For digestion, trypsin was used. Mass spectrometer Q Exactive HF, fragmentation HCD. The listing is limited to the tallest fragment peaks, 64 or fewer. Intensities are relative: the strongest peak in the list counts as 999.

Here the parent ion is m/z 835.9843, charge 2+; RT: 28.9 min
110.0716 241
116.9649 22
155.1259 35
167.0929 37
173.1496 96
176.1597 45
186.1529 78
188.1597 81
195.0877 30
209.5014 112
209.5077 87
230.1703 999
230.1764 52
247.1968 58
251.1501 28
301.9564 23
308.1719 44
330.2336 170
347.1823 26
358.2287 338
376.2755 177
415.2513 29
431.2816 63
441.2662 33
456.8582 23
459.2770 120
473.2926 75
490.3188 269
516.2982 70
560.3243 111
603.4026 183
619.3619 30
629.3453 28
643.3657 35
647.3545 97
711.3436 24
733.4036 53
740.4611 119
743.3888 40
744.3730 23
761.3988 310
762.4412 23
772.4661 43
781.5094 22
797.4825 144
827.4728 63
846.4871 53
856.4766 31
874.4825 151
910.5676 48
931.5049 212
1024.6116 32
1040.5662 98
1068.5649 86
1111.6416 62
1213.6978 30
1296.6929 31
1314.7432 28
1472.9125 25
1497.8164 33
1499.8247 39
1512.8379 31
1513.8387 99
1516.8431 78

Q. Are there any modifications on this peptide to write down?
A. Yes, as follows: a TMT 6/10/11-plex tag on the N-terminus and a TMT 6/10/11-plex tag on K11.

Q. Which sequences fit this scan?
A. [+229.1629]-QTTSNLGHLNK[+229.1629] 99%

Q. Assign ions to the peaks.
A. 110.0716 H immonium; 167.0929 int GH-CO; 195.0877 int GH; 230.1703 tag ion; 251.1501 int HL; 308.1719 int LGH; 330.2336 a1; 358.2287 b1; 376.2755 y1; 431.2816 a2; 441.2662 b2-H2O; 459.2770 b2; 473.2926 y2-NH3; 490.3188 y2; 560.3243 b3; 603.4026 y3; 619.3619 a4; 629.3453 b4-H2O; 647.3545 b4; 733.4036 a5; 740.4611 y4; 743.3888 b5-H2O; 744.3730 b5-NH3; 761.3988 b5; 797.4825 y5; 827.4728 precursor-NH3++; 846.4871 a6; 856.4766 b6-H2O; 874.4825 b6; 910.5676 y6; 931.5049 b7; 1024.6116 y7; 1040.5662 a8; 1068.5649 b8; 1111.6416 y8

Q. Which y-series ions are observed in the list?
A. y1, y2, y3, y4, y5, y6, y7 and y8.

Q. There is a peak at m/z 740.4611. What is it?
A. The ion y4 accounts for m/z 740.4611: the last 4 residues (HLNK), charge 1+.

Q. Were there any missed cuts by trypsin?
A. The peptide contains none.